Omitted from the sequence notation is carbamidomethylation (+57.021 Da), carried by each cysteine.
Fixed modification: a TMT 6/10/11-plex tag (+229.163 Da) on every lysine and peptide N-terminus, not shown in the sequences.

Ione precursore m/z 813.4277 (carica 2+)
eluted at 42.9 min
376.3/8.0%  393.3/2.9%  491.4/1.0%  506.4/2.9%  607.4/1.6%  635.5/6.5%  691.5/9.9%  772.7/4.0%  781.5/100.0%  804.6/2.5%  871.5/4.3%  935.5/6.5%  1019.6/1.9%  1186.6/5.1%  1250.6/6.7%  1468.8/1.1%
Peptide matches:
1. TM[Oxidation]ENVDSLDK	90%
Mods: oxidation on M2
Molecular formula: C62[13C]8H118N14[15N]2O25S
Theoretical neutral mass: 1624.8384 Da
Bonds covered: 4 of 9
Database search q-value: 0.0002
Protein match: Paired amphipathic helix protein Sin3a (SIN3A, Q96ST3)
Stretches of unproven order: T1-E3, N4-D6, S7-L8
Annotation:
376.3/8.0%(y1)  393.3/2.9%(?)  491.4/1.0%(y2)  506.4/2.9%(?)  607.4/1.6%(b3)  635.5/6.5%(?)  691.5/9.9%(y4)  772.7/4.0%(?)  781.5/100.0%(?)  804.6/2.5%(precursor-H2O++)  871.5/4.3%(?)  935.5/6.5%(b6)  1019.6/1.9%(y7)  1186.6/5.1%(?)  1250.6/6.7%(b9)  1468.8/1.1%(?)

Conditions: The sample was taken from Homo sapiens. Recorded for this sample: run type: fraction series; strain: Jurkat; material: cells; health: T-cell acute lymphoblastic leukemia cell line; time: 4 hours; tmt channels: vehicle (DMSO) x3, ALV1 1 µM, ALV2 1 µM; fraction: 24. The protease used was trypsin. The mass spectrometer used was Orbitrap Fusion Lumos, with CID as the fragmentation method. Fragment m/z values are accurate only to about 0.5.